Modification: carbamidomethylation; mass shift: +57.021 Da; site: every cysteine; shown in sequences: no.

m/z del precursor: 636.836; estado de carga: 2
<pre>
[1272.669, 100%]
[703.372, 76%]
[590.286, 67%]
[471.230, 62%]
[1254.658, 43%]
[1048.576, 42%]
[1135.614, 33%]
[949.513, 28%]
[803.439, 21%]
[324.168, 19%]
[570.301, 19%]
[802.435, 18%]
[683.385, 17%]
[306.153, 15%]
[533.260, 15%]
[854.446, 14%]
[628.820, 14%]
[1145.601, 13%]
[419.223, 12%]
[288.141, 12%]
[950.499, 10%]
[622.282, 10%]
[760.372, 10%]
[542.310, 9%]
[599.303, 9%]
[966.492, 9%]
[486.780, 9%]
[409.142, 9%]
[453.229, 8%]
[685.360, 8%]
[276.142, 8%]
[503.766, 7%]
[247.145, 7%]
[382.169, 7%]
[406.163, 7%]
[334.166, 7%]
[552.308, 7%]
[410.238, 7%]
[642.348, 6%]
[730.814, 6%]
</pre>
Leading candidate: HSVFVIGNAGSGK (99%)
Molecular formula: C56H89N17O17 | Theoretical neutral mass: 1271.6622 Da | Share of listed intensity explained: 71% | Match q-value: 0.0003 | From protein: Dynein axonemal heavy chain 17 (Dnah17, Q69Z23) | Residues: 2106-2118 | Precursor neutral mass: 1271.657 Da | Order not fixed by the main ion series: A9-K13
Ions assigned: 247.145: int(VF); 306.153: b(3)-H2O; 324.168: b(3); 419.223: y(5); 453.229: b(4)-H2O; 471.230: b(4); 533.260: y(6); 542.310: a(5); 570.301: b(5); 590.286: y(7); 683.385: b(6); 685.360: y(8)-H2O; 703.372: y(8); 802.435: y(9); 854.446: b(8); 949.513: y(10); 1048.576: y(11); 1135.614: y(12); 1272.669: prec

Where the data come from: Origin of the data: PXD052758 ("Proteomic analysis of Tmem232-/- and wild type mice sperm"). Sample organism: Mus musculus. Recorded for this sample: material: sperm from caudal epididymis; time: 8 weeks old; multiplexed genotypes: Tmem232 knockout and wild type. Peptides were produced with trypsin as the protease. The experiment used timsTOF Pro as its mass spectrometer. Processing: isotope clusters collapsed and converted to charge 1; other peaks left as measured.